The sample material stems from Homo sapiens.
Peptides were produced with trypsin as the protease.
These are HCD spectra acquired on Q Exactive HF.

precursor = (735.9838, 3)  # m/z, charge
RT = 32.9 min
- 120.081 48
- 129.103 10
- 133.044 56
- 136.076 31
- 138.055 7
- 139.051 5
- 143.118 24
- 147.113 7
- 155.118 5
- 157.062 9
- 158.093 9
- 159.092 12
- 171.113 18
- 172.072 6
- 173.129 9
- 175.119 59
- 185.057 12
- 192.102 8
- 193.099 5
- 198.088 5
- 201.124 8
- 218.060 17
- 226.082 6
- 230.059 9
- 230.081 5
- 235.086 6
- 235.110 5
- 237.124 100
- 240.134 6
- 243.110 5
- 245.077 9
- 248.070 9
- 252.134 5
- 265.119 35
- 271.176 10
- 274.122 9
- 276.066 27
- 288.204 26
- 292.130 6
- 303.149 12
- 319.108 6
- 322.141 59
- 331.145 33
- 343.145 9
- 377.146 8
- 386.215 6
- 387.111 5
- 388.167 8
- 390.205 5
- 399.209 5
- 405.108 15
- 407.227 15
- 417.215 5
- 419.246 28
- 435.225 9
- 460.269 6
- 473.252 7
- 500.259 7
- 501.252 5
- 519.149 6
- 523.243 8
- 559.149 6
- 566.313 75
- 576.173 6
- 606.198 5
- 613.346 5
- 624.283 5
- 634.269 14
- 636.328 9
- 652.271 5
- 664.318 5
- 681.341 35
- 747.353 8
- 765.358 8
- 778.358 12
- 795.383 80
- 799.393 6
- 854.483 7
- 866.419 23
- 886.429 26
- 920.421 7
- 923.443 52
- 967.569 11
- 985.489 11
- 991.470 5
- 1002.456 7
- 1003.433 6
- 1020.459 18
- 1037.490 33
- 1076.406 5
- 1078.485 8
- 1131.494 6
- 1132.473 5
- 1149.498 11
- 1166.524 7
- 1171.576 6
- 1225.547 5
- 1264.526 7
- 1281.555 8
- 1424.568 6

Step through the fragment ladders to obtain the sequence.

The neutral mass is 2204.930 Da for the 3+ precursor at m/z 735.9838.

From the C-terminus, the y series, with water plus one proton (19.018) as its origin:
y1 175.119: +156.101 = R
y2 288.204: +113.085 = L/I
y3 419.246: +131.042 = M
y4 566.313: +147.067 = F
y5 681.341: +115.028 = D
y6 795.383: +114.042 = N
y7 866.419: +71.036 = A
y8 923.443: +57.024 = G
y9 1037.490: +114.047 = N
y10 1166.524: +129.034 = E
y11 1281.555: +115.031 = D
From the last y ion to the intact peptide (MH+): 924.38 = residues not identified by this step

b series, reading in from the N-terminus, initial value a proton (1.007):
b2 265.119: +264.112 = possibly T + Y
b3 322.141: +57.022 = G
b4 435.225: +113.084 = L/I
b6 652.271: +217.046 = possibly C(+57.02) + G
b7 765.358: +113.087 = L/I

The complement of y 1281.555 lies 160.03 from b 765.358: C(+57.02)

So far the sequence reads <264.112>GL<217.046>LC(cam)DENGANDFMLR, with masses in place of the unread parts. Mass does not tell L from I, so L stands for either.

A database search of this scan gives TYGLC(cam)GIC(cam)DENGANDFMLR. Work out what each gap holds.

264.112 Da is TY, whose residues add up to 264.111.
217.046 Da is C(cam)G, whose residues add up to 217.052.
Peptide mass: 2204.929 Da (calculated).

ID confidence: 99%
Assignments: {"120.081": "immonium F", "133.044": "immonium C(cam)", "136.076": "immonium Y", "143.118": "int. GL-CO", "158.093": "y1-NH3", "171.113": "int. GL", "172.072": "int. NG", "175.119": "y1", "218.060": "int. C(cam)G", "237.124": "a2", "243.110": "int. NGA", "245.077": "int. DE", "248.070": "int. C(cam)D-CO", "265.119": "b2", "271.176": "y2-NH3", "274.122": "int. LC(cam)", "276.066": "int. C(cam)D", "288.204": "y2", "322.141": "b3", "331.145": "int. GLC(cam)", "377.146": "int. NDF", "388.167": "int. GLC(cam)G", "405.108": "int. C(cam)DE", "407.227": "a4", "417.215": "b4-H2O", "419.246": "y3", "435.225": "b4", "519.149": "int. C(cam)DEN", "566.313": "y4", "624.283": "a6", "634.269": "b6-H2O", "652.271": "b6", "664.318": "y5-NH3", "681.341": "y5", "747.353": "b7-H2O", "765.358": "b7", "778.358": "y6-NH3", "795.383": "y6", "866.419": "y7", "923.443": "y8", "1020.459": "y9-NH3", "1037.490": "y9", "1149.498": "y10-NH3", "1166.524": "y10", "1264.526": "y11-NH3", "1281.555": "y11", "1424.568": "y12-NH3"}